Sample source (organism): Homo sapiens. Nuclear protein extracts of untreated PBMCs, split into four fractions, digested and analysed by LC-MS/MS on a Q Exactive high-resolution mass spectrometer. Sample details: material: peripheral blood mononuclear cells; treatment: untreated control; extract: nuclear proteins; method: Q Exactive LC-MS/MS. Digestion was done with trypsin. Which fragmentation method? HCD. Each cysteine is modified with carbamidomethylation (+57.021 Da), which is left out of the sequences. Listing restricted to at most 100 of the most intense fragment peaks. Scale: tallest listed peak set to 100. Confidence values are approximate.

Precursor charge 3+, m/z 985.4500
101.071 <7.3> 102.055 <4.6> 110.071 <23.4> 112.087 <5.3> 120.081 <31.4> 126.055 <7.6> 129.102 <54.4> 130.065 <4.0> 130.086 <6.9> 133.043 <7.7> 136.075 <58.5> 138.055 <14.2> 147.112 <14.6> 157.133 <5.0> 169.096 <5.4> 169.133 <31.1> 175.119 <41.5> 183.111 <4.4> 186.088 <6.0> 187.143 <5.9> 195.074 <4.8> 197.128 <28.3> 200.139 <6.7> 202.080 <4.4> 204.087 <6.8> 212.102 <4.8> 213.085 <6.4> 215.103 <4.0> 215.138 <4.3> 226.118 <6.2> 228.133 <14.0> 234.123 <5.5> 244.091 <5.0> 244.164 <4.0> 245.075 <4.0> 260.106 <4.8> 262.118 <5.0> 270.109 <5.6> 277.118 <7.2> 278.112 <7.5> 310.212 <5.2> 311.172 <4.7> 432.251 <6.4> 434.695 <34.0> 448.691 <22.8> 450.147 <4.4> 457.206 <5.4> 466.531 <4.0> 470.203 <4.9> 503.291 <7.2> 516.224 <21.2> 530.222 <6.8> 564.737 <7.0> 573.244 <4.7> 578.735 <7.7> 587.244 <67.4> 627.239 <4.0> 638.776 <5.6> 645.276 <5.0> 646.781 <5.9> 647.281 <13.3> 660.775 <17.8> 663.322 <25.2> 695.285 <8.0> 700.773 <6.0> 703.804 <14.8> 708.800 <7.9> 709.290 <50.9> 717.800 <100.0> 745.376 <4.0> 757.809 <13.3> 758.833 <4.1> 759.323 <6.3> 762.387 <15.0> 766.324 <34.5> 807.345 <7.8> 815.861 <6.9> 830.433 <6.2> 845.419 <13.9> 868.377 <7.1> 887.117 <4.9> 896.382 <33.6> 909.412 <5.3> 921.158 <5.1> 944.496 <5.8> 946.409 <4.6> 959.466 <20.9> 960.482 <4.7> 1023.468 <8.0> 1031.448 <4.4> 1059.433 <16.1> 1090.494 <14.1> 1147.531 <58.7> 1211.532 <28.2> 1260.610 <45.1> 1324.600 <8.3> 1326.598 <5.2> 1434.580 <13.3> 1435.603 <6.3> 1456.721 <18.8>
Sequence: VCNDRNHYNFNPVIGMNM[+15.9949]VCAGSLR (75%); alternatively VCNDRNHYNFNPVIGM[+15.9949]NMVCAGSLR (20%)
Protein's organism: Homo sapiens
Marked peaks (first sequence):
110.071  immonium H
112.087  immonium R-NH3
120.081  immonium F
133.043  immonium C(cam)
136.075  immonium Y
169.133  internal-PV-CO
175.119  y1
197.128  internal-PV
212.102  internal-NP
234.123  internal-NF-CO
260.106  b2
262.118  internal-NF
278.112  internal-YN
310.212  internal-PVI
311.172  internal-NPV
432.251  y4
448.691  b7²⁺
450.147  internal-GMNM[+15.9949]
503.291  y5
530.222  b8²⁺
578.735  b9-NH3²⁺
587.244  b9²⁺
645.276  b5
660.775  b10²⁺
663.322  y6
708.800  b11-H2O²⁺
709.290  b11-NH3²⁺
717.800  b11²⁺
745.376  y7-NH3
757.809  b12-NH3²⁺
759.323  b6
762.387  y7
766.324  b12²⁺
807.345  b13-NH3²⁺
815.861  b13²⁺
868.377  a7
896.382  b7
909.412  y8
959.466  y9-CH4SO
1023.468  y9
1031.448  a8
1059.433  b8
1147.531  y11-CH4SO
1211.532  y11
1260.610  y12-CH4SO
1324.600  y12
1434.580  b11